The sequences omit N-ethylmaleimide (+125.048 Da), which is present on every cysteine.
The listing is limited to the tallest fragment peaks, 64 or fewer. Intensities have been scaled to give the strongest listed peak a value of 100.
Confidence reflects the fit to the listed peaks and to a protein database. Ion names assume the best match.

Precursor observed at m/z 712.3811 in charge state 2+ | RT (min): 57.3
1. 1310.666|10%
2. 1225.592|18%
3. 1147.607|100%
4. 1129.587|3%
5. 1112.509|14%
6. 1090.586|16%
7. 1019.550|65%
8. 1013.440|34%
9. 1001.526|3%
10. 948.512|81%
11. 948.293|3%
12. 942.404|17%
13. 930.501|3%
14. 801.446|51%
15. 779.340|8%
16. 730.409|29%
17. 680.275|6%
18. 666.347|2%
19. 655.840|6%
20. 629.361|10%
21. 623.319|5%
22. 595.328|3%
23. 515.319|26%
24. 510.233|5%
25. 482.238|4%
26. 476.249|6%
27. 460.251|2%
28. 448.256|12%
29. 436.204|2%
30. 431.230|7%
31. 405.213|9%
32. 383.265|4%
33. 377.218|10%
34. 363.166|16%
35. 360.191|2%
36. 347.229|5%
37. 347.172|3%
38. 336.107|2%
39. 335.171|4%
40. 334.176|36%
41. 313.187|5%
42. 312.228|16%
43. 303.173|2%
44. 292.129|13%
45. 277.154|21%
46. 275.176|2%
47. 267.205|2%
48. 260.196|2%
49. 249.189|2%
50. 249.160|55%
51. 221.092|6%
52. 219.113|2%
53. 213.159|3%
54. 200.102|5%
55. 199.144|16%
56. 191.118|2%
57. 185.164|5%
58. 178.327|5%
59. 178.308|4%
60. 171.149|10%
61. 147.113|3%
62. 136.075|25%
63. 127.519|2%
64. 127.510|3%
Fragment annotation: 1147.61: y12, 948.51: y9, 1019.55: y10, 249.16: a2, 801.45: y8, 334.18: b3, 730.41: y7, 515.32: y5, 136.08: immonium Y, 277.15: b2, 363.17: YGAA internal, 1090.59: y11, 292.13: YGA internal, 448.26: a5, 1310.67: y13, 629.36: y6, 377.22: a4, 405.21: b4, 655.84: y13++, 221.09: YG internal, 476.25: b5, 347.23: y3, 200.10: GAA internal, 623.32: b6, 347.17: GAAF internal, 147.11: y1, 930.50: y9-H2O, 260.20: y2, 191.12: AF-CO internal, 219.11: AF internal
Top candidate: IYGAAFATNPASLK
Chance of being right: 0.99
PTMs: none
Elemental formula: C66H102N16O19
Error: -2.2 ppm
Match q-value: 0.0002
Measured neutral mass: 1422.748 Da
Order taken from the database: P10-A11
Further peaks fit a co-eluting peptide: VVLVAYVDESDSK (2+, m/z 712.37): 199.14: b2, 312.23: b3, 436.20: y4, 680.28: y6, 779.34: y7, 942.40: y8, 1013.44: y9, 1112.51: y10, 1225.59: y11

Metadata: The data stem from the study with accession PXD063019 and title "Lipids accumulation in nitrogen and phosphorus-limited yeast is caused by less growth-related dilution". Organisms in this study: Yarrowia lipolytica and Rhodotorula toruloides. Recorded for this sample: strain: IFO0880; material: cells; method: label-free data-dependent acquisition, Orbitrap Fusion Lumos. Proteins were digested with trypsin. Precursor fragmentation: HCD.